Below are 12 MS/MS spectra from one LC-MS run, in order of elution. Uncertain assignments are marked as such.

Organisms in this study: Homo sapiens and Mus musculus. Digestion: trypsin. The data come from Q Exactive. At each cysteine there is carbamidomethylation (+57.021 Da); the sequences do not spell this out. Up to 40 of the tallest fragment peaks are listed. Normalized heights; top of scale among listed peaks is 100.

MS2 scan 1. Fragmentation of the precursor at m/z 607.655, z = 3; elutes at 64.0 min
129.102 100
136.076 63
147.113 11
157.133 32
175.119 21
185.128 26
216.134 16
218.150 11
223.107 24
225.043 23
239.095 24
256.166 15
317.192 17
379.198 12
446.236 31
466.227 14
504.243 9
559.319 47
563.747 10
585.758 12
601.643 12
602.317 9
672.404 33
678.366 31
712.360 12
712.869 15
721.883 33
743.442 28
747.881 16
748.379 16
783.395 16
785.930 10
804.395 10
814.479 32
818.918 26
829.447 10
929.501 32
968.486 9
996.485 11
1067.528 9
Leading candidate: ALAAAGYDVEKN(deam)NSRIK, probability 0.55; else ALAAAGYDVEKNN(deam)SRIK, probability 0.20
These differ only in where the modification sits.
Marked peaks under the best match:
- y1-H2O, 129.10
- immonium Y, 136.08
- y1, 147.11
- a2, 157.13
- b2, 185.13
- b3, 256.17
- y10++, 602.32
- y12++, 712.36
- y12++ 13C, 712.87
- y13++, 747.88
- y13++ 13C, 748.38
- y14++, 783.40
- y15++, 818.92

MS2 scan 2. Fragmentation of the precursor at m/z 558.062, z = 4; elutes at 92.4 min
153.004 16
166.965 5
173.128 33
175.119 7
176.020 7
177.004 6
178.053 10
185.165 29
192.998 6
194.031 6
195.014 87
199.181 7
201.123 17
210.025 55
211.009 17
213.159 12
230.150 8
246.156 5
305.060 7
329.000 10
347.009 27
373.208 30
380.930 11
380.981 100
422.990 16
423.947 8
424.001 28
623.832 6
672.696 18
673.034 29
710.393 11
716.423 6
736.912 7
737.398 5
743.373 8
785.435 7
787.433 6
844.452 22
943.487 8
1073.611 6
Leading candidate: VLVERSAAETVTKGGIMLPEK at M+1, probability 0.85
Marked peaks:
- a2, 185.17
- b2, 213.16
- y3, 373.21
- y19+++, 672.70
- y19+++ 13C, 673.03
- y20+++, 710.39
- y14++, 737.40
- y7, 787.43
- y8, 844.45
- y10, 1073.61

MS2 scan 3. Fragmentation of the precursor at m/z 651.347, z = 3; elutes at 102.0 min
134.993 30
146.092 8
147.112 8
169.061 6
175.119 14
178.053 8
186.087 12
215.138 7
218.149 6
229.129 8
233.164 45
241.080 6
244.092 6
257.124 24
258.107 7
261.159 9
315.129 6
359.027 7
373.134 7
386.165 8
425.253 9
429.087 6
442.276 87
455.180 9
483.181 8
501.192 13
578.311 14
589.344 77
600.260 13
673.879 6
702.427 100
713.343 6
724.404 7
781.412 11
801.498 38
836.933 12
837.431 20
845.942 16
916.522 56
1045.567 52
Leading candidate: unidentified

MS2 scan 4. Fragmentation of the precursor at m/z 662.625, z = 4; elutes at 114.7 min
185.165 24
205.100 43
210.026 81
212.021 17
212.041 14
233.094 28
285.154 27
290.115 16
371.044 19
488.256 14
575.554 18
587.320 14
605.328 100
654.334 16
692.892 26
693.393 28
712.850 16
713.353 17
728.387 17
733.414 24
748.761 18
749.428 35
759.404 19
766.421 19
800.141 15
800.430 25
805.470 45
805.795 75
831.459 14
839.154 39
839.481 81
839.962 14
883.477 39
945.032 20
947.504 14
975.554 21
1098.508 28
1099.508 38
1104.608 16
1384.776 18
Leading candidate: MTGLNLQKTFKPAIQELKPPTYK at M+1, probability 0.90
Source protein: Small ribosomal subunit protein mS22 (MRPS22, P82650) | Residues: 82-104
Marked peaks:
- a2, 205.10
- b2, 233.09
- int GLN, 285.15
- b3, 290.12
- y5-H2O, 587.32
- y5, 605.33
- y12++, 692.89
- y12++ 13C, 693.39
- y6, 733.41
- y19+++, 748.76
- y21+++, 805.47
- y22+++, 839.15
- y16++, 945.03
- y8, 975.55
- y12, 1384.78

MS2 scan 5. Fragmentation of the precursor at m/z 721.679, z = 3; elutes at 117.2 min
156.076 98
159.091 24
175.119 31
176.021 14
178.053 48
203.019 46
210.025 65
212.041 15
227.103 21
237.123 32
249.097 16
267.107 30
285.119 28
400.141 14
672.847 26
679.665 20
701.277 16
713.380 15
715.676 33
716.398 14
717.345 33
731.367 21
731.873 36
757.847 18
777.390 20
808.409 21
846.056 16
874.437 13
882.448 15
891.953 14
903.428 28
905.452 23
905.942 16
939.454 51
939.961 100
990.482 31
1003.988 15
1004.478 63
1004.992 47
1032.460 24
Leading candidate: QRVEQFARAFPMPGFDEH at M+1, probability 0.90
Source protein: Serine hydroxymethyltransferase, mitochondrial (SHMT2, P34897) | Residues: 487-504
Marked peaks:
- y1, 156.08
- y2-H2O, 267.11
- y2, 285.12
- y3, 400.14
- y6, 701.28
- prec-NH3+++, 715.68
- b12++, 731.37
- b12++ 13C, 731.87
- b14++, 808.41
- b16++, 939.45
- b16++ 13C, 939.96
- b17++, 1003.99

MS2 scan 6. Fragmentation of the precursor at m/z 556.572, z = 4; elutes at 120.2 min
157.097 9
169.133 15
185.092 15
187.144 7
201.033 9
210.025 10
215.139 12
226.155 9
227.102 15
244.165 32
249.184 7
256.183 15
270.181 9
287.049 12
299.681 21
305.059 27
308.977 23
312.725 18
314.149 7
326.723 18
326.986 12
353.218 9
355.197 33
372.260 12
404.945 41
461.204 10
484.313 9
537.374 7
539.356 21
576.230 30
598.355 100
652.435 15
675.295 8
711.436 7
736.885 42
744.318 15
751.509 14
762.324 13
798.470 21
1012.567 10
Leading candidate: VKTLLPVPSFEDVSIPEKPK, probability 0.90
Source protein: Large ribosomal subunit protein uL16m (MRPL16, Q9NX20) | Residues: 30-49
Marked peaks:
- int PS-CO, 157.10
- int PS, 185.09
- int TL-CO, 187.14
- int TL, 215.14
- y2-H2O, 226.16
- int PE, 227.10
- y2, 244.17
- y5++, 299.68
- b6++, 326.72
- int PEK, 355.20
- y3, 372.26
- int PSFE, 461.20
- b5-H2O, 537.37
- int PSFED, 576.23
- y5, 598.36
- b6, 652.44
- int PSFEDV, 675.30
- y6, 711.44
- y13++, 736.89
- b7, 751.51
- y7, 798.47
- y9, 1012.57

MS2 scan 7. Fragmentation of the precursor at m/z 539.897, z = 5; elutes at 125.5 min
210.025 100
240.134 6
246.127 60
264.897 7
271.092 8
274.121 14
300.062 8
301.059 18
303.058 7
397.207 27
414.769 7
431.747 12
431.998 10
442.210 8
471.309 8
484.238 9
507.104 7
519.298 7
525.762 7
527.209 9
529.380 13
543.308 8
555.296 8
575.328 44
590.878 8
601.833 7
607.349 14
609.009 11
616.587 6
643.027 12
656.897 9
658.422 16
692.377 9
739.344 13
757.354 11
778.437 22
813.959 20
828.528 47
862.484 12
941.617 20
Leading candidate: CIPALDSLTPANEDQKIGIEIIKR at M+1, probability 0.99
Source protein: 60 kDa heat shock protein, mitochondrial (HSPD1, P10809) | Residues: 447-470
Marked peaks:
- a2, 246.13
- b2, 274.12
- int PALD, 397.21
- y7++, 414.77
- b4, 442.21
- y8++, 471.31
- int PALDS, 484.24
- y13+++, 519.30
- int PANED, 527.21
- y4, 529.38
- b5, 555.30
- y15+++, 575.33
- y10-NH3++, 590.88
- y16+++, 609.01
- y11++, 656.90
- y5, 658.42
- b7-H2O, 739.34
- b7, 757.35
- y13++, 778.44
- y14++, 813.96
- y7, 828.53
- y15++, 862.48
- y8, 941.62

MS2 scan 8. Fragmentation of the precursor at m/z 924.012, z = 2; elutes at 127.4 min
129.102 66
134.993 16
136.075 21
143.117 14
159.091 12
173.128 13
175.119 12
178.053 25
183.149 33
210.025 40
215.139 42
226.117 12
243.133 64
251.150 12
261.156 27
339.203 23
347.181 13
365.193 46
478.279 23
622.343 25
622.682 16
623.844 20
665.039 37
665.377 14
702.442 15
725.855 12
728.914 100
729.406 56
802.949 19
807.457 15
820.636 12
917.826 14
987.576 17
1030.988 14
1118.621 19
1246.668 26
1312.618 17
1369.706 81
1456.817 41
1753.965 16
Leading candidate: ELFPIQMEGVKLTVNK at M+1, probability 0.90
Source protein: Mitochondrial import receptor subunit TOM40 homolog (TOMM40, O96008) | Residues: 92-107
Marked peaks:
- y1-H2O, 129.10
- a2, 215.14
- b2, 243.13
- y2, 261.16
- int PIQ, 339.20
- y11++, 623.84
- y6, 702.44
- y13++, 728.91
- y9, 987.58
- y10, 1118.62
- y11, 1246.67
- y13, 1456.82

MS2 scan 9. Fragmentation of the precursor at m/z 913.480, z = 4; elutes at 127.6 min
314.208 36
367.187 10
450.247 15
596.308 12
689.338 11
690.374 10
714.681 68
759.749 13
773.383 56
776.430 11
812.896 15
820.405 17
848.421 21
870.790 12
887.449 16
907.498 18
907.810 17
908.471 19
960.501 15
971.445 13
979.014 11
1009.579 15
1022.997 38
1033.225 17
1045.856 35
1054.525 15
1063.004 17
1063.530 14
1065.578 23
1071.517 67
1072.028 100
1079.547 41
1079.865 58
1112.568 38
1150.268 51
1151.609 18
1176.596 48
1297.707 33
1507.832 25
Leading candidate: TVIVTPSQRDTVPLPPGGARGQLGNWMSPADFQR at M+2, probability 0.90
Source protein: Phosphoenolpyruvate carboxykinase [GTP], mitochondrial (PCK2, Q16822) | Residues: 109-142
Marked peaks:
- b3, 314.21
- y6++, 367.19
- y3, 450.25
- y20+++, 714.68
- y7, 820.41
- prec-H2O++++, 908.47
- y19++, 1023.00
- y29+++, 1045.86
- y20-NH3++, 1063.00
- y20++, 1071.52
- y20++ 13C, 1072.03
- y30+++, 1079.55
- y31+++, 1112.57
- y32+++, 1150.27
- y22++, 1176.60
- b12, 1297.71
- b14, 1507.83

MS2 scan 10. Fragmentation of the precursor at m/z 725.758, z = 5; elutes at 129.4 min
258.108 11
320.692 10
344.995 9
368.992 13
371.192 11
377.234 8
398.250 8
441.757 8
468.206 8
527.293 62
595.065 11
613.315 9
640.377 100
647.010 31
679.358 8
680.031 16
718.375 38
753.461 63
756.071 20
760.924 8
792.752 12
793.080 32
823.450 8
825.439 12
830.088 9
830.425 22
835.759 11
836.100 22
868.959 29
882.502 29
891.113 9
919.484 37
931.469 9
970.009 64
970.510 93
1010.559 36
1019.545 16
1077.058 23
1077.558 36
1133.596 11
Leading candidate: no reliable match

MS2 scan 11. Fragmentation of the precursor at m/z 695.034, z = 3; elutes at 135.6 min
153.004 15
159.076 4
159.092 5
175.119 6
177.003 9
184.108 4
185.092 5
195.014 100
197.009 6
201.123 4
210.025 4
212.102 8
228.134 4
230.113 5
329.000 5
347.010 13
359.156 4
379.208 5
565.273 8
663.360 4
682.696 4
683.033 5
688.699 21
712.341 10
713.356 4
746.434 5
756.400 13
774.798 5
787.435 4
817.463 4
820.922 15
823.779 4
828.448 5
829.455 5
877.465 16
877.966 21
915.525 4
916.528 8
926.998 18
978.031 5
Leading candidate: QTVLESIRTAGTLFGEGFR at M+1, probability 0.90
Marked peaks:
- y1, 175.12
- b2-H2O, 212.10
- b2, 230.11
- y3, 379.21
- y5, 565.27
- prec-H2O+++, 688.70
- y6, 712.34
- y14++, 756.40
- y15++, 820.92
- y16++, 877.47
- y16++ 13C, 877.97
- y17++, 927.00

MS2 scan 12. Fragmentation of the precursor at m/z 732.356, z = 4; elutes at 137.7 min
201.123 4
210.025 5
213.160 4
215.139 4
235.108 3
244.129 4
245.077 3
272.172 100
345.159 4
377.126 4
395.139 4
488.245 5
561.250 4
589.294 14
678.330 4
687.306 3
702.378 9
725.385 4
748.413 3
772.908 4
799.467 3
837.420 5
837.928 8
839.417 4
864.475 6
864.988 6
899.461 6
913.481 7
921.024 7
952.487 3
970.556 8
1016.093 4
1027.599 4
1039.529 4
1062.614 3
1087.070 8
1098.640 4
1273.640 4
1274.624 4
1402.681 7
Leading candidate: ALCSFVTEDEVEWMRQAGLLTTDPR at M+2, probability 0.90
Source protein: Small ribosomal subunit protein uS9m (MRPS9, P82933) | Residues: 351-375
Marked peaks:
- int VT, 201.12
- int LT, 215.14
- int SF, 235.11
- int ED, 245.08
- y2, 272.17
- b3, 345.16
- int CSF-H2O, 377.13
- int CSF, 395.14
- y4, 488.25
- b5-H2O, 561.25
- y5, 589.29
- b6, 678.33
- y6, 702.38
- y13++, 772.91
- y14++, 837.42
- y14++ 13C, 837.93